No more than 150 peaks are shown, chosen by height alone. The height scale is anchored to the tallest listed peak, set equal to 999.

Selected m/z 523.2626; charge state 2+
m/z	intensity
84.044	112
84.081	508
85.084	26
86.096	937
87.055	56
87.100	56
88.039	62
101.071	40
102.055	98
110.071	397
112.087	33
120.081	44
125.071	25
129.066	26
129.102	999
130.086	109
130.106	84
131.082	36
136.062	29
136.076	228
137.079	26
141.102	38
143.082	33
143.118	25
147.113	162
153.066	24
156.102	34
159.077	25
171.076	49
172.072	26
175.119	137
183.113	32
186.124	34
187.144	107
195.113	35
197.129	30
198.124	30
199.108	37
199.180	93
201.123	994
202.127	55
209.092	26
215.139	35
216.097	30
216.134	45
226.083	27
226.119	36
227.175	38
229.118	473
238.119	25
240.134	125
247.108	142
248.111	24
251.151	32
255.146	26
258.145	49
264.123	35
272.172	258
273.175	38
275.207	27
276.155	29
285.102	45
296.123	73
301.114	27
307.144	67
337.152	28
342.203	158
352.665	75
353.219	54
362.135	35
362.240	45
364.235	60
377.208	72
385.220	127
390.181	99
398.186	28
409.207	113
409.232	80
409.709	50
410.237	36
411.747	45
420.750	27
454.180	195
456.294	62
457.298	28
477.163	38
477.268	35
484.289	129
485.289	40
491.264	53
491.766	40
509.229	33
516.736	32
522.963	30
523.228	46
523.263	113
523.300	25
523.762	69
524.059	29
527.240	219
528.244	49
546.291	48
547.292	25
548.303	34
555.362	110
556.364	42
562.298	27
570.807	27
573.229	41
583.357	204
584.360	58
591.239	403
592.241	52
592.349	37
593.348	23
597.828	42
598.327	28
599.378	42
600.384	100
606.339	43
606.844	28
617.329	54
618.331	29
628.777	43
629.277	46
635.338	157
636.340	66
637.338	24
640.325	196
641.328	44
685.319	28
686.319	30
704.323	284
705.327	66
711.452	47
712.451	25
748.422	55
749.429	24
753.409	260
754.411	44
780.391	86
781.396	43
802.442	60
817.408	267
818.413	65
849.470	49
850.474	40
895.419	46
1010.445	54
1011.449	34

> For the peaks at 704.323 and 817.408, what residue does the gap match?
Between the peaks lies a gap of 113.085, matching leucine or isoleucine (L/I), for which the residue mass is 113.084.

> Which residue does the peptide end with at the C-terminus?
Lysine (K).

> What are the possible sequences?
DILLHM(ox)C(cam)K
Match confidence: 99%

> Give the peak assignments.
y(1)	147.11
y(2)	307.14
y(3)	454.18
y(4)	591.24
y(4)++	296.12
y(5)	704.32
y(5)++	352.67
y(6)	817.41
y(6)++	409.21
b(2)	229.12
b(3)	342.20
b(5)	592.35
y(1)-H2O	129.10
y(1)-NH3	130.09
y(3)-CH4SO	390.18
y(4)-CH4SO	527.24
y(4)-H2O	573.23
y(4)-CH4SO++	264.12
y(5)-CH4SO	640.33
y(6)-CH4SO	753.41
y(6)-CH4SO++	377.21
a(1)	88.04
a(2)	201.12
prec-CH4SO++	491.26
prec++	523.26
internal IL-CO	199.18
internal IL	227.18
internal LH	251.15
internal HM(ox)	285.10
internal LLH	364.24
internal LHM(ox)	398.19
imm K-NH3	84.08
imm L/I	86.10
imm H	110.07
imm K-NH3 isotope	85.08
imm L/I isotope	87.10
y(1)-H2O isotope	130.11
a(2) isotope	202.13
y(6)++ isotope	409.71
prec-CH4SO++ isotope	491.77
prec++ isotope	523.76
y(4)-CH4SO isotope	528.24
y(4) isotope	592.24
b(5) isotope	593.35
y(5)-CH4SO isotope	641.33
y(5) isotope	705.33
y(6)-CH4SO isotope	754.41
y(6) isotope	818.41

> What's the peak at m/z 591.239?
m/z: 591.239 | Ion: y(4) | Description: the last 4 residues (HMCK), charge 1+

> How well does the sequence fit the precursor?
The theoretical value, m/z 523.2621, yields a relative error of +1.0 ppm.